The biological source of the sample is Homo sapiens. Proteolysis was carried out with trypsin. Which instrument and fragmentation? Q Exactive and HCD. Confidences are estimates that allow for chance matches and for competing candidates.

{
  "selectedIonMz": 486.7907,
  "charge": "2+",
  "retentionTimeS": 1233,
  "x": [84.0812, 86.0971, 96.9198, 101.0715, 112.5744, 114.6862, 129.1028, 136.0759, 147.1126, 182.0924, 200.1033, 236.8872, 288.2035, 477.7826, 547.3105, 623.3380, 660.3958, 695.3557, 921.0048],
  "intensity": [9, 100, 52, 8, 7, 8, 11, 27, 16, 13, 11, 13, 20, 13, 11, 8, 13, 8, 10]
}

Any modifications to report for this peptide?
None to report.

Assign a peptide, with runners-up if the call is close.
AQLLLESAK
Conf.: 0.98

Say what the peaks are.
147.1126 [y1]; 547.3105 [y5]; 660.3958 [y6]; 200.1033 [b2]; 129.1028 [y1-H2O]; 182.0924 [b2-H2O]; 477.7826 [p-H2O++]; 84.0812 [immonium K-NH3]; 86.0971 [immonium L/I]; 101.0715 [immonium Q]

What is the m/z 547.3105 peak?
mz=547.3105; ion=y5; description=the last 5 residues (LESAK), charge 1+

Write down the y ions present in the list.
y1, y5 and y6.